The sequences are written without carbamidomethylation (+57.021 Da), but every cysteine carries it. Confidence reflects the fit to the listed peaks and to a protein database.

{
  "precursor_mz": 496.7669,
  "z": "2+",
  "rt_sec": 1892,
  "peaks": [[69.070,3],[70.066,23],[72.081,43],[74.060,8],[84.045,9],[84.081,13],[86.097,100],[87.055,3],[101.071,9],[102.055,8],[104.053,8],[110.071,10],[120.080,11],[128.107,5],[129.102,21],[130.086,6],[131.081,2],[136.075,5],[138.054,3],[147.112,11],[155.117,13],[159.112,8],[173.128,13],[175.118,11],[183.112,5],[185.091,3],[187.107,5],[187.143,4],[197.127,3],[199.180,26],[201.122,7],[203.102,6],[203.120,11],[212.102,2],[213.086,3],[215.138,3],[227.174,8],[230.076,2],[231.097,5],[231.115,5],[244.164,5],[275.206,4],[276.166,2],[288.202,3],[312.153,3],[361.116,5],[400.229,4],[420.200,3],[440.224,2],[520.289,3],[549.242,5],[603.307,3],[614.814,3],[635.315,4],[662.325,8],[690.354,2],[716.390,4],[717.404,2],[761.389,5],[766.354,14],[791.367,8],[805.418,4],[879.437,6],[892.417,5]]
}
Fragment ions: 84.081 = immonium K-NH3, 86.097 = immonium L/I, 87.055 = immonium N, 104.053 = immonium M, 129.102 = y1-H2O, 130.086 = y1-NH3, 147.112 = y1, 199.180 = a2, 227.174 = b2, 275.206 = y2, 361.116 = int(MDN), 440.224 = y7^2, 520.289 = y4, 635.315 = y5, 766.354 = y6, 879.437 = y7
Peptide: ILMDNMKK
Reliability: high, 99%
Modifications: none; Calculated mass: 991.5195 Da; Precursor mass error: -0.2 ppm; Intensity explained: 43%; Bonds covered: 6 of 7; From protein: Anterior gradient 2 (AGR2, A0A671U4C8); Taxon: Sparus aurata

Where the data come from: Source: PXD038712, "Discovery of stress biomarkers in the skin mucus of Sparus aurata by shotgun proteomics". Organism of origin: Sparus aurata. Conditions of this sample: material: skin mucus; treatment: hypoxia. Cleaved with trypsin. Tandem mass spectra were obtained on Q Exactive.